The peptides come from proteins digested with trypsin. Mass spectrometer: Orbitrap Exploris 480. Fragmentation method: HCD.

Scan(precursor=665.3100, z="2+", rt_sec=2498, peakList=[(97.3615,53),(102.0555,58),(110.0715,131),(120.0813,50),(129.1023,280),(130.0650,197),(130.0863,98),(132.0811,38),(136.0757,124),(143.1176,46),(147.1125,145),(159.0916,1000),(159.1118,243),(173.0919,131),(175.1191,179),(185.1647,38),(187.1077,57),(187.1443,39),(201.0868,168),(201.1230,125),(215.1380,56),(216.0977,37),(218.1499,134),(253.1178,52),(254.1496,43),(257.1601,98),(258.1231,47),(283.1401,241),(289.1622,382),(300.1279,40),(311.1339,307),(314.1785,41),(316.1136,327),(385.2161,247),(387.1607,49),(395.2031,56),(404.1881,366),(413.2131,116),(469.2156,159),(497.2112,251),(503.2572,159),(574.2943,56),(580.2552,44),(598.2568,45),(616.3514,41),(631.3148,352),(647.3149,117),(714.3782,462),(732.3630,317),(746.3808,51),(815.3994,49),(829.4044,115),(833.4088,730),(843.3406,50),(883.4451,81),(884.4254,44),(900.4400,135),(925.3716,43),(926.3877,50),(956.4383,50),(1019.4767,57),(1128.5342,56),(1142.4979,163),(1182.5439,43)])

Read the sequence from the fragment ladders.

A precursor at m/z 665.3100 with charge 2+ means a neutral mass of 1328.605 Da.

We read the y series from the C-terminus, starting from water plus a proton (19.018):
y1 175.1191: +156.1013 = R
y? 289.1622: +114.0431 = tentatively N, or G + G
y? 404.1881: +115.0259 = D
y? 503.2572: +99.0691 = V
y? 574.2943: +71.0371 = A
y? 631.3148: +57.0205 = G
y? 732.3630: +101.0482 = T
y? 833.4088: +101.0458 = T
Subtract the last y ion from the whole peptide (MH+): 496.20 = a stretch that the mass alone does not identify

The b series goes from the N-terminus, and its starting value is a proton (1.007):
b? 311.1339: +310.1266 = a gap that may be F + Y (this step gives no order)
b? 497.2112: +186.0773 = W
b? 598.2568: +101.0456 = T

Together the steps give <310.1266>WTTGAVD<114.0431>R, with each open stretch written as its mass.

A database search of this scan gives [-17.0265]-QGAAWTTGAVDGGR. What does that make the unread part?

The gap of 310.1266 is [-17.0265]-QGAA, calculated 310.128.
The gap of 114.0431 is GG, calculated 114.043.
The whole peptide comes to 1328.611 Da, against 1328.605 measured.

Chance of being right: 0.99
Annotated peaks:
159.0916	W immonium
175.1191	y1
258.1231	AW internal
283.1401	a4
289.1622	y3
311.1339	b4
387.1607	y4-NH3
404.1881	y4
469.2156	a5
497.2112	b5
503.2572	y5
574.2943	y6
580.2552	b6-H2O
598.2568	b6
631.3148	y7
732.3630	y8
815.3994	y9-H2O
833.4088	y9
Probable second peptide in the scan: AEDLADPAELER, charge 2, m/z 664.82; its peaks: b2 201.0868, b3 316.1136, y6 714.3782, y7 829.4044, y8 900.4400